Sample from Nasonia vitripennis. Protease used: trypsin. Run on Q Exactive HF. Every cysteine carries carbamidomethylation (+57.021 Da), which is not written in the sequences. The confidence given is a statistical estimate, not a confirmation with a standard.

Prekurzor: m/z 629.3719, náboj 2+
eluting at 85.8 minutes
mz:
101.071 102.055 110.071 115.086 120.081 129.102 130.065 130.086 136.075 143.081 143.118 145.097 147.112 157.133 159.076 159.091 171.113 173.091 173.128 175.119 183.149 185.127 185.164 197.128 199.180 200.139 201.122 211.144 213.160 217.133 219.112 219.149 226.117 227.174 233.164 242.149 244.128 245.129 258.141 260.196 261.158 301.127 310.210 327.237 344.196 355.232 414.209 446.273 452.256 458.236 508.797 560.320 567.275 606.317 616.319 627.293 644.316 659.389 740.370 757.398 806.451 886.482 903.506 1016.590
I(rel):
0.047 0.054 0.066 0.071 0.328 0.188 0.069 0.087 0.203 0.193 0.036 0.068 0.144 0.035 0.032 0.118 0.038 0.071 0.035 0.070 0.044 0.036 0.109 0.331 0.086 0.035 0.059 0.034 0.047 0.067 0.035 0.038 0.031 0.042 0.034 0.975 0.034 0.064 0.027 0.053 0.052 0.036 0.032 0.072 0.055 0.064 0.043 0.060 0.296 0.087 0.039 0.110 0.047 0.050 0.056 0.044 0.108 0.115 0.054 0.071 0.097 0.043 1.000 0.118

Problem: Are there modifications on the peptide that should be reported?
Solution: No, none to report.

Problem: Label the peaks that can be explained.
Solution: y1 +K at 147.112 | y2 +L at 260.196 | y3 +W at 446.273 | y4 +N at 560.320 | y5 +V at 659.389 | y6 +F at 806.451 | y7 +P at 903.506 | y7++ at 452.256 | y8 +L at 1016.590 | y8++ at 508.797 | b2 +AA at 143.081 | b3 +V at 242.149 | b4 +L at 355.232 | y1-H2O at 129.102 | y1-NH3 at 130.086 | y7-NH3 at 886.482 | a2 at 115.086 | a4 at 327.237 | int(AV-CO) at 143.118 | int(AV) at 171.113 | int(LP-CO) at 183.149 | int(VL-CO) at 185.164 | int(LP) at 211.144 | int(VL) at 213.160 | int(PF-CO) at 217.133 | int(PF) at 245.129 | int(NW) at 301.127 | int(VLP) at 310.210 | int(PFV) at 344.196 | int(NWL) at 414.209 | int(PFVN) at 458.236 | int(PFVNW) at 644.316 | int(PFVNWL) at 757.398 | imm(F) at 120.081 | imm(W) at 159.091

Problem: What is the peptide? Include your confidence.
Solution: AAVLPFVNWLK (0.99)

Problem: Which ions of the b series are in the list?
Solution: b2, b3 and b4.

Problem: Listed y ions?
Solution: y1, y2, y3, y4, y5, y6, y7 and y8.

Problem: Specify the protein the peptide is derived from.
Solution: Translation initiation factor eIF2B subunit epsilon (100124261, A0A7M7GI76), residues 668 to 678.